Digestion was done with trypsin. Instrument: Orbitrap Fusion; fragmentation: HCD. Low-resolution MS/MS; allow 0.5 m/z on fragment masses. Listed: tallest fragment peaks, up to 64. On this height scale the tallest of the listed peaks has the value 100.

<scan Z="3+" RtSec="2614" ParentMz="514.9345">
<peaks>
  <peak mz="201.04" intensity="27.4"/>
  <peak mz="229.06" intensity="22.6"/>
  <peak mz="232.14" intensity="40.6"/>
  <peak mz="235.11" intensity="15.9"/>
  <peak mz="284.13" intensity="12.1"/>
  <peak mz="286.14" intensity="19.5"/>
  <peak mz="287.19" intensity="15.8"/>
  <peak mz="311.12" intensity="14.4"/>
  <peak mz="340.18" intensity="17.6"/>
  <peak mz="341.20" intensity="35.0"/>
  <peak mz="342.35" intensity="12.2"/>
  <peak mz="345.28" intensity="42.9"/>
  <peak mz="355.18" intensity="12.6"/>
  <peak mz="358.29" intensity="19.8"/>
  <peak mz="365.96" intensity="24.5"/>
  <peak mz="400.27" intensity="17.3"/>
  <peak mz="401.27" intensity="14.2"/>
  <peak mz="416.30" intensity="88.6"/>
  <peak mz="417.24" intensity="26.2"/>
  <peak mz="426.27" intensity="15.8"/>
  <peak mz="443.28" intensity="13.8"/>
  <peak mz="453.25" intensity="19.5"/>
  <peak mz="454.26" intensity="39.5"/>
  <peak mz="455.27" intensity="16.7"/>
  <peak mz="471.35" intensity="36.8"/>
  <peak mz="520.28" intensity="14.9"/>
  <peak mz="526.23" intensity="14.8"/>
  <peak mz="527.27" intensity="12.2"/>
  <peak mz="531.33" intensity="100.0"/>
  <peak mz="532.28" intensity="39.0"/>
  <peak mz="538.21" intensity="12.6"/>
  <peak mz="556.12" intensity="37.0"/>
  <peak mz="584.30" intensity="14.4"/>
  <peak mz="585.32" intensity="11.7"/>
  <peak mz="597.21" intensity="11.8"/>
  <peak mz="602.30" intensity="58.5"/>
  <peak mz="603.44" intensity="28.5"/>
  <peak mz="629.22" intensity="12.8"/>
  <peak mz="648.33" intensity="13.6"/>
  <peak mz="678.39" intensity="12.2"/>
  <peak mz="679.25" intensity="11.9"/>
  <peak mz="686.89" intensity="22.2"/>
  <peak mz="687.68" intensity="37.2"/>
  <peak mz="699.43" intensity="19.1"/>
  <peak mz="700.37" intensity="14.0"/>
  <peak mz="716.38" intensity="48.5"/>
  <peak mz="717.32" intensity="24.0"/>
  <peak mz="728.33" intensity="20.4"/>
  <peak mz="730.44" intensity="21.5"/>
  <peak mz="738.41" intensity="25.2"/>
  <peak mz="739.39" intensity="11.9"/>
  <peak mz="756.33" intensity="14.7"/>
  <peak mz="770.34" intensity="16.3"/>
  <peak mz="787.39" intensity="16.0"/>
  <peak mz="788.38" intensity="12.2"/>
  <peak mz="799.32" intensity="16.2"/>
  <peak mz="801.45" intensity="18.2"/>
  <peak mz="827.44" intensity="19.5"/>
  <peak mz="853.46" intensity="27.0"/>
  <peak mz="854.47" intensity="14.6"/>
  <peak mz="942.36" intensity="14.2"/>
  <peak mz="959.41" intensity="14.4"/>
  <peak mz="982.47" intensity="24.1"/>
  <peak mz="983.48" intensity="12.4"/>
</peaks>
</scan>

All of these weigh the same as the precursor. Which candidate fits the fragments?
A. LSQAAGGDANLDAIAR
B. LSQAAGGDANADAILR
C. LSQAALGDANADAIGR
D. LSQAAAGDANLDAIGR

C, LSQAALGDANADAIGR.

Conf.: 0.99
Assigned peaks: 232.14 is y2, 345.28 is y3, 400.27 is b4, 416.30 is y4, 417.24 is y4+i, 453.25 is b5-H2O, 454.26 is b5-NH3, 455.27 is b5-NH3+i, 471.35 is b10(2+) or b5, 531.33 is y5, 532.28 is y5+i, 584.30 is b6 or y6-H2O, 602.30 is y6, 603.44 is y6+i, 716.38 is y7, 717.32 is y7+i, 738.41 is b8-H2O, 739.39 is b8-H2O+i, 756.33 is b8, 787.39 is y8, 827.44 is b9, 959.41 is y10